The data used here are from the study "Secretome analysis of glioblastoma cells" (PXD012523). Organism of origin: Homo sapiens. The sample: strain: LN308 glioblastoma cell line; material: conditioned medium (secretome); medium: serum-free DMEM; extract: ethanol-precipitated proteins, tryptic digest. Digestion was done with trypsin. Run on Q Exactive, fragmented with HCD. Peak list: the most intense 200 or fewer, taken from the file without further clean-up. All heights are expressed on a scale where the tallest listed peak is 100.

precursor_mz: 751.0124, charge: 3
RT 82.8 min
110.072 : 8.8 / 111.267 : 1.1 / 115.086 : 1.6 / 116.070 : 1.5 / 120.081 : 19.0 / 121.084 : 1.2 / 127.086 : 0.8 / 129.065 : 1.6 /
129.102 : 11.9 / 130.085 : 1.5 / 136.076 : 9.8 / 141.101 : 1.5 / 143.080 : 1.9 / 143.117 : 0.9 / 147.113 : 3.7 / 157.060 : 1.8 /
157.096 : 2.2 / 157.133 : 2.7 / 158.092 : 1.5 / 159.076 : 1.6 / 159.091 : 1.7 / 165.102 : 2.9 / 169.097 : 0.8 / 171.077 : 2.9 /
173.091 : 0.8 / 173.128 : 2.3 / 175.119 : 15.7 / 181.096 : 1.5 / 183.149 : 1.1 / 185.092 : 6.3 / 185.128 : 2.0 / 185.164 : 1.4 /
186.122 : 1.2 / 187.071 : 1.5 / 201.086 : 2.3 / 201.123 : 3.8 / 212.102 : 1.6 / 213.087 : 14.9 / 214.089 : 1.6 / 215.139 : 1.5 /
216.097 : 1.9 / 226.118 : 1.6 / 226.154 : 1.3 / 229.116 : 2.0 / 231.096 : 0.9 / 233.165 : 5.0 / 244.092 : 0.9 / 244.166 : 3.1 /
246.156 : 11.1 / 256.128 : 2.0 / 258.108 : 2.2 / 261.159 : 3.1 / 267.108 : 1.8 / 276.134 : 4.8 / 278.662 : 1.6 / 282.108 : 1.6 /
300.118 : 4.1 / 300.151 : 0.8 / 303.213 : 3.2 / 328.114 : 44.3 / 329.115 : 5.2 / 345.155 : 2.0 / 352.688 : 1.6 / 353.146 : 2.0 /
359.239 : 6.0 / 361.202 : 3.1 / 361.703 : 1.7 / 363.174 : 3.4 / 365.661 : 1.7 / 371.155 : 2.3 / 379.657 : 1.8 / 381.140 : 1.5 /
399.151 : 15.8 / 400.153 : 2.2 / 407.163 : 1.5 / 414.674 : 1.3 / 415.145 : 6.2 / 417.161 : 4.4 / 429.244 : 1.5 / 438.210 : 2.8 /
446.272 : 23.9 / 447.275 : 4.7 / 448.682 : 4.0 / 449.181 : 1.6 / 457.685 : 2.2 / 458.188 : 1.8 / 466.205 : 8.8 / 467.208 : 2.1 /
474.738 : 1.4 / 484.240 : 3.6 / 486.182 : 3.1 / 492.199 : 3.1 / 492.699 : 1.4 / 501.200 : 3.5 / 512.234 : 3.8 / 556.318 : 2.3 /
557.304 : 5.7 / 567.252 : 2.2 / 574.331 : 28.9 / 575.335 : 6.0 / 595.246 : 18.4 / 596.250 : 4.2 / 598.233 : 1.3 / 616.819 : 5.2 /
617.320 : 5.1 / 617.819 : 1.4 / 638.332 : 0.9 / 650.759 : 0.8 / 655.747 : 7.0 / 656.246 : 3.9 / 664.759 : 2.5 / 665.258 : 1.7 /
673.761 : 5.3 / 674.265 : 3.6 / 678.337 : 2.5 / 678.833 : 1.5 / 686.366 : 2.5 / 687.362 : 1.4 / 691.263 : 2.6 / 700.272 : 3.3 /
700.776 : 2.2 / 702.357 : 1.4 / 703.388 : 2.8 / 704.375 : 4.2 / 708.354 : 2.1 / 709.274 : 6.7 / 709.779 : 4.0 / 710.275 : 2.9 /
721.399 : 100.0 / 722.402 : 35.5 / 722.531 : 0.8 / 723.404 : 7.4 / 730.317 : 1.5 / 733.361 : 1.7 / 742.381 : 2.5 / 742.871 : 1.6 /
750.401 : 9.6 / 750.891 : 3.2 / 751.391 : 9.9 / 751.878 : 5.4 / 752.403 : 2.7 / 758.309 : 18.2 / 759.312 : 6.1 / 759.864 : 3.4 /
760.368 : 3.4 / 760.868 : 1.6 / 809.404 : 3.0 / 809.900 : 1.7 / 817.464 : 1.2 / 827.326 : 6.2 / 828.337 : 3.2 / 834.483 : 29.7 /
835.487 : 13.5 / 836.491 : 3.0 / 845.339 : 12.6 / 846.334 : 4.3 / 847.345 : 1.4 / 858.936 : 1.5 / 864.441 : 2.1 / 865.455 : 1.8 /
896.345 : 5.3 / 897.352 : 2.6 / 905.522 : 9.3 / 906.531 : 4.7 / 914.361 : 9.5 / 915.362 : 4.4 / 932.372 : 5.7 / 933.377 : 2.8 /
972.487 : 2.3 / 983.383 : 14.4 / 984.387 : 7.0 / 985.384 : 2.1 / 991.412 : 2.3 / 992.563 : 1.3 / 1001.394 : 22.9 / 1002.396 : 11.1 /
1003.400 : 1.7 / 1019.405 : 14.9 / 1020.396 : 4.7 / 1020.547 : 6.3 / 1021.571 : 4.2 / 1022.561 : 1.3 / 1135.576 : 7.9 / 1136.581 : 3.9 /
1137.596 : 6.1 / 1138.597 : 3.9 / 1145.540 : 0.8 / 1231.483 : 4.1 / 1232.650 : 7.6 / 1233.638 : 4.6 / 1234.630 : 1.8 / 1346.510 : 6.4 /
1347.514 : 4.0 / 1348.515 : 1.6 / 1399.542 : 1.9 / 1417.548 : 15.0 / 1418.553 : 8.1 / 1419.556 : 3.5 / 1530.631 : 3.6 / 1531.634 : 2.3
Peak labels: y1 +R 175.119, y2 +A 246.156, y3 +L 359.239, y4 +S 446.272, y5 +Q 574.331, y6 +F 721.399, y6^2+ 361.202, y7 +I 834.483, y8 +A 905.522, y9 +D 1020.547, y10 +D 1135.576, y11^2+ +P 616.819, b2 +[Delta:H(2)C(2)]-SG 171.077, b3 +S 258.108, b5 +AH 466.205, b6 +E 595.246, b7 +Y 758.309, b7^2+ 379.657, b8 +S 845.339, b9 +S 932.372, b10 +S 1019.405, b12 +PD 1231.483, b13 +D 1346.510, b13^2+ 673.761, b14 +A 1417.548, b14^2+ 709.274, b15 +I 1530.631, y1-NH3 158.092, y4-NH3 429.244, y5-H2O 556.318, y5-NH3 557.304, y5-H2O^2+ 278.662, y6-H2O 703.388, y6-NH3 704.375, y6-NH3^2+ 352.688, y7-NH3 817.464, b8-H2O 827.326, b9-H2O 914.361, b9-H2O^2+ 457.685, b10-H2O 1001.394, b10-H2O^2+ 501.200, b13-H2O^2+ 664.759, b14-H2O 1399.542, b14-H2O^2+ 700.272, a2 143.080, a5 438.210, a6 567.252, a7 730.317, a10 991.412, internal SP-CO 157.096, internal AI-CO 157.133, internal SA 159.076, internal SL-CO 173.128, internal SP 185.092, internal AI 185.128, internal DA 187.071, internal SL 201.123, internal PD 213.087, internal QS 216.097, internal IF-CO 233.165, internal IF 261.159, internal HE 267.108, internal FQ 276.134, internal SPD-H2O 282.108, internal SPD 300.118, internal PDD 328.114, internal PDDA 399.151, internal SPDD 415.145, internal PDDAI 512.234, imm(H) 110.072, imm(F) 120.081, imm(Y) 136.076, imm(F) isotope 121.084, internal PD isotope 214.089, internal PDD isotope 329.115, y6^2+ isotope 361.703, internal PDDA isotope 400.153, y4 isotope 447.275, b9-H2O^2+ isotope 458.188, b5 isotope 467.208, y5 isotope 575.335, b6 isotope 596.250, y11^2+ isotope 617.320, y11^2+ 2nd isotope 617.819, b13-H2O^2+ isotope 665.258, b13^2+ isotope 674.265, b14-H2O^2+ isotope 700.776, b14^2+ isotope 709.779, b14^2+ 2nd isotope 710.275, y6 isotope 722.402, y6 2nd isotope 723.404, b7 isotope 759.312, y7 isotope 835.487, y7 2nd isotope 836.491, y8 isotope 906.531, b9-H2O isotope 915.362, b9 isotope 933.377, b10-H2O isotope 1002.396, b10-H2O 2nd isotope 1003.400, y10 isotope 1136.581, b13 isotope 1347.514, b13 2nd isotope 1348.515, b14 isotope 1418.553, b14 2nd isotope 1419.556, b15 isotope 1531.634
Candidates, best first:
#1 [Delta:H(2)C(2)]-SGSAHEYSSSPDDAIFQSLAR (confidence 75%)
#2 other (confidence 25%)
Measured neutral mass: 2250.015 Da